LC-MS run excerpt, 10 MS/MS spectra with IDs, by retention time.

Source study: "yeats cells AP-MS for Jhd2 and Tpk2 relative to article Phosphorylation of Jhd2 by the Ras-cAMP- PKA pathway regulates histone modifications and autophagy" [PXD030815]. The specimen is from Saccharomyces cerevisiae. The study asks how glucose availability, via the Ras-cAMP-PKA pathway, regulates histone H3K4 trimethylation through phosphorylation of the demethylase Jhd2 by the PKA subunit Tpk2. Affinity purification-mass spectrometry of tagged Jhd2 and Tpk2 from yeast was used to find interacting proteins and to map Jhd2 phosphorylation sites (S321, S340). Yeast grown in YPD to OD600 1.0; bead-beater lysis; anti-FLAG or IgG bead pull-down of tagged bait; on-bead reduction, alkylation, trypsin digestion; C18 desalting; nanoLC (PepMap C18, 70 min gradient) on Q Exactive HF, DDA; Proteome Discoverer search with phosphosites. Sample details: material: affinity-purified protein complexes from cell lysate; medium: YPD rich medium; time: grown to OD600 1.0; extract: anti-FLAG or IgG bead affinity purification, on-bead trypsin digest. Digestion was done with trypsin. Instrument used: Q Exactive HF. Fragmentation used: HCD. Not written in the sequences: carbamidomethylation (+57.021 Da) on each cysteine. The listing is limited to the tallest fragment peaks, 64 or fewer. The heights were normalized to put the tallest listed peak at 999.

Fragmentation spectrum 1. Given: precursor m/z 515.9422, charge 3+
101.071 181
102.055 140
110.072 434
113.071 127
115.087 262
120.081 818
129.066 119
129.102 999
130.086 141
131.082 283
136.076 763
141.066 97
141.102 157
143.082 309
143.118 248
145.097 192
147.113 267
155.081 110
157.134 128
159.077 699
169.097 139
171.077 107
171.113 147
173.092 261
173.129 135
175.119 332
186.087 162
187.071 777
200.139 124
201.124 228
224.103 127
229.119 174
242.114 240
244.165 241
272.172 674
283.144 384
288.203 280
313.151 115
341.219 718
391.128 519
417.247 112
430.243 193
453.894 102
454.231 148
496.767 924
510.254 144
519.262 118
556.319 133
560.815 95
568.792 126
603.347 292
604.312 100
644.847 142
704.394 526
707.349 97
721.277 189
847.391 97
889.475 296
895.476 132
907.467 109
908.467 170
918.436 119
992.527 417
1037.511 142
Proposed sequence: DAAPAKPPNQGLNPR (99%)
Peak identities: {"y1": 175.119, "y2": 272.172, "y5": 556.319, "y8": 895.476, "y9": 992.527, "y9++": 496.767, "y10++": 560.815, "y12+++": 430.243, "b2": 187.071, "a2": 159.077, "immonium Q": 101.071}

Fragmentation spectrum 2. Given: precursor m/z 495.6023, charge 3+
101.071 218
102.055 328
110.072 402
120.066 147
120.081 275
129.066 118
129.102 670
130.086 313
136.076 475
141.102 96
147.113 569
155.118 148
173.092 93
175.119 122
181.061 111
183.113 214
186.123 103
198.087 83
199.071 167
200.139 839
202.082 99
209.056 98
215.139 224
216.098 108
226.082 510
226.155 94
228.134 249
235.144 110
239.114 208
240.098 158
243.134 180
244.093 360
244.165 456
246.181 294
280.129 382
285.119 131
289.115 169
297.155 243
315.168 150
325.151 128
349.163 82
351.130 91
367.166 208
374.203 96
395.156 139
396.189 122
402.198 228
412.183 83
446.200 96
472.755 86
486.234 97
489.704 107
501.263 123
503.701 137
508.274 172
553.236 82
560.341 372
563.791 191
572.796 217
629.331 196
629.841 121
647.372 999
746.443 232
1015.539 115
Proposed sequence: NLIEAAEDKKEPK (99%)
Peak identities: {"y1": 147.113, "y2": 244.165, "y8++": 472.755, "y9": 1015.539, "y9++": 508.274, "y10++": 572.796, "y11++": 629.331, "b2": 228.134, "y1-H2O": 129.102, "y1-NH3": 130.086, "y2-H2O": 226.155, "y10-H2O++": 563.791, "a2": 200.139, "internal-EDKK": 501.263, "immonium E": 102.055}

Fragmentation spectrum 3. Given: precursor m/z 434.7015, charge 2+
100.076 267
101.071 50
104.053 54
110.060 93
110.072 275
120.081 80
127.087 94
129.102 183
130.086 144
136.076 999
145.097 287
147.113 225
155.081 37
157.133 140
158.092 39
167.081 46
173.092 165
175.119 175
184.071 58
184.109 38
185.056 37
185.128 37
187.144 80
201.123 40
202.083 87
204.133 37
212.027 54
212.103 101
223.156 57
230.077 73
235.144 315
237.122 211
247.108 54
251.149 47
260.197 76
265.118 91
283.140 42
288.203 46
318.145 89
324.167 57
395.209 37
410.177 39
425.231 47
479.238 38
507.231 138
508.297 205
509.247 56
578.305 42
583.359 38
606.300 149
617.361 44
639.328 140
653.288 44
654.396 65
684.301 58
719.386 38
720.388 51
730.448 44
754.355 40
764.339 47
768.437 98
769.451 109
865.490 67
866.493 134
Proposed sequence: NDMGYIR (99%)
Peak identities: {"y1": 175.119, "y2": 288.203, "y5": 639.328, "y6": 754.355, "b2": 230.077, "y1-NH3": 158.092, "a2": 202.083, "immonium M": 104.053, "immonium Y": 136.076}

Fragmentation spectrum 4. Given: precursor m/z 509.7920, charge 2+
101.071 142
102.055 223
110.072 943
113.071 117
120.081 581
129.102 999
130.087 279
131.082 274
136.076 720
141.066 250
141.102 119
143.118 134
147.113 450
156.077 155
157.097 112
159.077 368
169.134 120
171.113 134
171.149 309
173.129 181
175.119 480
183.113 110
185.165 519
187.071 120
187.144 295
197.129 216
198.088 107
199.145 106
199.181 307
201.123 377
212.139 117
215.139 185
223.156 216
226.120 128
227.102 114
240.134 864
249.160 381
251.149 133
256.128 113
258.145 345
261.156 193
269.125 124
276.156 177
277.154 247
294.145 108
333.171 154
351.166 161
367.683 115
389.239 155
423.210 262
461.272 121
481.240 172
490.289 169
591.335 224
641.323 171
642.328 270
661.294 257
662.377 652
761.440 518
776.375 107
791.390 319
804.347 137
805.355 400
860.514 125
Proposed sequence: GTVVATTLEK (99%)
Peak identities: {"y1": 147.113, "y2": 276.156, "y3": 389.239, "y4": 490.289, "y5": 591.335, "y6": 662.377, "y7": 761.440, "y8": 860.514, "b2": 159.077, "b3": 258.145, "y1-H2O": 129.102, "y1-NH3": 130.087, "b2-H2O": 141.066, "b3-H2O": 240.134, "a2": 131.082, "immonium E": 102.055}

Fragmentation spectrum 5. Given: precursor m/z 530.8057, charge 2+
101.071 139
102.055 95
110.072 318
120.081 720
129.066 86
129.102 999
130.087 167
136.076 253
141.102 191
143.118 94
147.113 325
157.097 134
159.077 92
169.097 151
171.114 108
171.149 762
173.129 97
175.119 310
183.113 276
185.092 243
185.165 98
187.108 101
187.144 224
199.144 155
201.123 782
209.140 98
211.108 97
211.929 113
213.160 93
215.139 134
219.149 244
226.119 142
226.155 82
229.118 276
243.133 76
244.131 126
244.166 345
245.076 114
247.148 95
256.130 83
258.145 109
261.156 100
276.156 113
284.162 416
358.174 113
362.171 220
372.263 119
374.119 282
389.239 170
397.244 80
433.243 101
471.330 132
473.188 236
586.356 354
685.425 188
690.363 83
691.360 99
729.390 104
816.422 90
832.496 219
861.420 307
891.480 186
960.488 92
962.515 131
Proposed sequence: EVFVDVKPK (99%)
Peak identities: {"y1": 147.113, "y2": 244.166, "y3": 372.263, "y4": 471.330, "y5": 586.356, "y6": 685.425, "y7": 832.496, "b2": 229.118, "y1-H2O": 129.102, "y1-NH3": 130.087, "y2-H2O": 226.155, "b2-H2O": 211.108, "b3-H2O": 358.174, "a1": 102.055, "a2": 201.123, "internal-FVD": 362.171, "immonium F": 120.081}

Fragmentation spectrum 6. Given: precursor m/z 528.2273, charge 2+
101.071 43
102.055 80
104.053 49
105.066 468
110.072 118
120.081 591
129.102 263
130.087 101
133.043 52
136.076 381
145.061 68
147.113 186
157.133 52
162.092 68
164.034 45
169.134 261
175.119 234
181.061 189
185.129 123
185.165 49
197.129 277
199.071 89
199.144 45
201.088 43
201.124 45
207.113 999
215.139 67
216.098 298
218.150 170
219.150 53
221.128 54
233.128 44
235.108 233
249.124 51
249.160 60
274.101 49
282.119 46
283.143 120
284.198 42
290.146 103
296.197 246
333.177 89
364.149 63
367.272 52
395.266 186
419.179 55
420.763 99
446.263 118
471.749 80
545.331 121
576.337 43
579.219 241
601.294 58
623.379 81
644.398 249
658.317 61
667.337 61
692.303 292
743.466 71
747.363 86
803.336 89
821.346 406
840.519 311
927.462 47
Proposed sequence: SFELCEDR (98%)
Peak identities: {"y1": 175.119, "y2": 290.146, "y4": 579.219, "y5": 692.303, "y6": 821.346, "b2": 235.108, "b3": 364.149, "y6-H2O": 803.336, "a2": 207.113, "immonium E": 102.055, "immonium F": 120.081, "immonium C(cam)": 133.043}
Likely also present: SQPVVVIDAK, 2+, precursor 528.31. Ions: y1 147.113, b2 216.098, y2 218.150, y3 333.177, y4 446.263, y5 545.331, y6 644.398, y7 743.466, y8 840.519

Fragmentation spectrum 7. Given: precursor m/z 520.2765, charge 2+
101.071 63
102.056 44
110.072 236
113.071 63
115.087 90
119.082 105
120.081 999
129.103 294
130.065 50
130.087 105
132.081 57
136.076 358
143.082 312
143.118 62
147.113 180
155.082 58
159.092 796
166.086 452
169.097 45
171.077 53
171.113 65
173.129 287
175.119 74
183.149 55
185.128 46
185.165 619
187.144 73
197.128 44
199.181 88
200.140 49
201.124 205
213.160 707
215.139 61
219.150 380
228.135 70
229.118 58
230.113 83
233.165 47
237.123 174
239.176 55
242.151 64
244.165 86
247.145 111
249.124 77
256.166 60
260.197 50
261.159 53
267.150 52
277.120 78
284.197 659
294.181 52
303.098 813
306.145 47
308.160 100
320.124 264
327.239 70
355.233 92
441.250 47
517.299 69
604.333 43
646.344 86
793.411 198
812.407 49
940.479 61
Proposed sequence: VFFEEQLK (99%)
Peak identities: {"y1": 147.113, "y2": 260.197, "y4": 517.299, "y5": 646.344, "y6": 793.411, "y7": 940.479, "b2": 247.145, "y1-H2O": 129.103, "y1-NH3": 130.087, "a2": 219.150, "immonium Q": 101.071, "immonium E": 102.056, "immonium F": 120.081}

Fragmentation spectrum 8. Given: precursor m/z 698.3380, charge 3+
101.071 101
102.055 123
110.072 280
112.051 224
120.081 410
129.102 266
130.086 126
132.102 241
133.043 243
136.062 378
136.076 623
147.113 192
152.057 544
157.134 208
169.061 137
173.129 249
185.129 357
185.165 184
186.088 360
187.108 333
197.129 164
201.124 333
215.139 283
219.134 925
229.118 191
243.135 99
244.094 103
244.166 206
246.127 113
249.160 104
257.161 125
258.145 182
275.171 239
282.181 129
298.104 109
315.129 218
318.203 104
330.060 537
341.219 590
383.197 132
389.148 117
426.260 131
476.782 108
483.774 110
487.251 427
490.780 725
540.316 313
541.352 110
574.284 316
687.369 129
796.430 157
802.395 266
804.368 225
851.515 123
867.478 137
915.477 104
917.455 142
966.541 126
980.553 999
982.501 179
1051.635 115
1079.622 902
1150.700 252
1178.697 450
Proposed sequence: LYGHGFEITCLDISPDQK (99%)
Peak identities: {"y1": 147.113, "y2": 275.171, "y4": 487.251, "y5": 574.284, "y6": 687.369, "y7": 802.395, "y8": 915.477, "b7": 804.368, "b8": 917.455, "y1-H2O": 129.102, "y1-NH3": 130.086, "y2-H2O": 257.161, "y2-NH3": 258.145, "a2": 249.160, "internal-CLD": 389.148, "immonium Q": 101.071, "immonium E": 102.055, "immonium H": 110.072, "immonium F": 120.081, "immonium C(cam)": 133.043, "immonium Y": 136.076}

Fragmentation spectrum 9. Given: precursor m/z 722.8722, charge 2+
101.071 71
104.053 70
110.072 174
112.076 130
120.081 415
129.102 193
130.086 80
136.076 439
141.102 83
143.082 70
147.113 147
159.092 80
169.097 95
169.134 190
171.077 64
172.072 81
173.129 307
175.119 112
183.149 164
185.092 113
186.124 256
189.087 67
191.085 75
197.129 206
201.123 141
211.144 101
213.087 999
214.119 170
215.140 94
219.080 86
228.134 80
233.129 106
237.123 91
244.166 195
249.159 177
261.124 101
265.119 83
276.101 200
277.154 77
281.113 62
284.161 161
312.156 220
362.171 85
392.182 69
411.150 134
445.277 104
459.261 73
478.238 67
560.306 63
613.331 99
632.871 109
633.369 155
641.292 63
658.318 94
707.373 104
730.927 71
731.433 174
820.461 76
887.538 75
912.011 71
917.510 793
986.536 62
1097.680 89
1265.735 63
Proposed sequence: ESPDVPLFDNALK (99%)
Peak identities: {"y1": 147.113, "y4": 445.277, "y5": 560.306, "y6": 707.373, "y7": 820.461, "y8": 917.510, "y8++": 459.261, "y1-H2O": 129.102, "y1-NH3": 130.086, "b4-H2O": 411.150, "a2": 189.087, "internal-PDV": 312.156, "internal-PLFDNA": 658.318, "immonium F": 120.081}

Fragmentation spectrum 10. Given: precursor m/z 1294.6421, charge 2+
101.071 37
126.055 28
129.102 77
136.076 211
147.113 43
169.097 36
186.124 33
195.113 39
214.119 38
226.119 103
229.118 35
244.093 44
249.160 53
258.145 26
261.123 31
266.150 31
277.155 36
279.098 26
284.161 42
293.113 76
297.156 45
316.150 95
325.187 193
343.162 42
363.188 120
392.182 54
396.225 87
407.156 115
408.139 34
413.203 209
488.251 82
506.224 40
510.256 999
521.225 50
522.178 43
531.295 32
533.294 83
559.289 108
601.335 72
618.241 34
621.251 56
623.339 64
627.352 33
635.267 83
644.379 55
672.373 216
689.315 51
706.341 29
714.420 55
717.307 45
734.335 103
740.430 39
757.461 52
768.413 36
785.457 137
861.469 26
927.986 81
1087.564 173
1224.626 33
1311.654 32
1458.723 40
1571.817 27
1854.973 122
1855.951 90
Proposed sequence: LDYENVPSVIFSHPEAGSIGISEK (99%)
Peak identities: {"y1": 147.113, "y3": 363.188, "y5": 533.294, "y9": 861.469, "y11": 1087.564, "y12": 1224.626, "y13": 1311.654, "y14": 1458.723, "y15": 1571.817, "y18": 1854.973, "y18++": 927.986, "b2": 229.118, "b3": 392.182, "b4": 521.225, "b5": 635.267, "b6": 734.335, "y1-H2O": 129.102, "y2-H2O": 258.145, "b5-NH3": 618.241, "b6-NH3": 717.307, "a6": 706.341, "internal-VPS-H2O": 266.150, "internal-VPS": 284.161, "internal-ENV": 343.162, "internal-YEN": 407.156, "internal-DYE": 408.139, "internal-YENV": 506.224, "immonium Y": 136.076}